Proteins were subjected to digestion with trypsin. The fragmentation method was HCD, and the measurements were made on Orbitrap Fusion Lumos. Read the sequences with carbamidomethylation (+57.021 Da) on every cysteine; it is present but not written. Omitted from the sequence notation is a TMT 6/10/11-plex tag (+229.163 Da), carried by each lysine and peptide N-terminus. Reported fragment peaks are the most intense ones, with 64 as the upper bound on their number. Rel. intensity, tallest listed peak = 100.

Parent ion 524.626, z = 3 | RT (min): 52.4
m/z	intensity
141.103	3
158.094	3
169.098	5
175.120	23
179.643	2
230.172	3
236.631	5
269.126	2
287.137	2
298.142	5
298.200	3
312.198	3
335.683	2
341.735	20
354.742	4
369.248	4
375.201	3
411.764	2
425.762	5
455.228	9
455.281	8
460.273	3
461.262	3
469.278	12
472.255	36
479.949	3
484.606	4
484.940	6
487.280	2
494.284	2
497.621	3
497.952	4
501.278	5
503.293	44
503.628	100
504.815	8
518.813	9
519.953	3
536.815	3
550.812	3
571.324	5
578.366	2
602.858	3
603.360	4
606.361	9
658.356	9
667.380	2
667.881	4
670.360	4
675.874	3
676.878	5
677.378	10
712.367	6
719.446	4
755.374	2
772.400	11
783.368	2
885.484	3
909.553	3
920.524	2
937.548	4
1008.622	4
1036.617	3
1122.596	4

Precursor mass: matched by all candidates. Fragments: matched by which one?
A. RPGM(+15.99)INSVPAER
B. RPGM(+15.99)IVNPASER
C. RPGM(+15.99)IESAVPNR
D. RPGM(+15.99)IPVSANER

A

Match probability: 0.99
Labelled peaks:
175.120: y1 +R
375.201: y3 +AE
472.255: y4 +P
236.631: y4 2+
571.324: y5 +V
658.356: y6 +S
772.400: y7 +N
885.484: y8 +I
501.278: b7 2+
550.812: b8 2+ +V
158.094: y1-NH3
287.137: y2-NH3
455.228: y4-NH3
755.374: y7-NH3
1122.596: y11-CH4SO
670.360: b4-NH3
335.683: b4-NH3 2+
937.548: b7-CH4SO
1036.617: b8-CH4SO
503.293: precursor-CH4SO 3+
298.142: PAE internal
230.172: whole tag